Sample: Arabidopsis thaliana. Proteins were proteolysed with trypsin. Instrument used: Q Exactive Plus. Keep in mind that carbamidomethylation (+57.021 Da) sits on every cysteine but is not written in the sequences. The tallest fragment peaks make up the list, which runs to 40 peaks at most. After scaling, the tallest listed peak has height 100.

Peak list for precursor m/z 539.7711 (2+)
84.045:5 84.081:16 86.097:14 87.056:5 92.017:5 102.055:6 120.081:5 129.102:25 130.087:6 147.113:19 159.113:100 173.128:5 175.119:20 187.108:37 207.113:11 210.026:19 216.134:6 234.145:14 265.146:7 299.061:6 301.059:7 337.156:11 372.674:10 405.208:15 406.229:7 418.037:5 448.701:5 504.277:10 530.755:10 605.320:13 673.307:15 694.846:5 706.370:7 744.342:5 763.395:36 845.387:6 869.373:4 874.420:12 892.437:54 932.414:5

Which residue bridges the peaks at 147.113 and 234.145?
The residue mass of serine (S) is 87.032, which matches the gap of 87.032.

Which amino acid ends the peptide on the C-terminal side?
Lysine (K).

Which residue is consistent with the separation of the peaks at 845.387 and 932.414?
The match is serine (S): gap 87.027, residue mass 87.032.

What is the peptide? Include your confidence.
1) TRYHDATSK: probable, 90%

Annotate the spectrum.
84.081,Imm-K-NH3
129.102,y1-H2O
130.087,y1-NH3
147.113,y1
216.134,y2-H2O
234.145,y2
337.156,b5(2+)
372.674,b6(2+)
406.229,y4
530.755,parent-H2O(2+)
673.307,b5
744.342,b6
845.387,b7
932.414,b8

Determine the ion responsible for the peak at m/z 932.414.
Peak at m/z 932.414, assigned b8: the first 8 residues (TRYHDATS), charge 1+.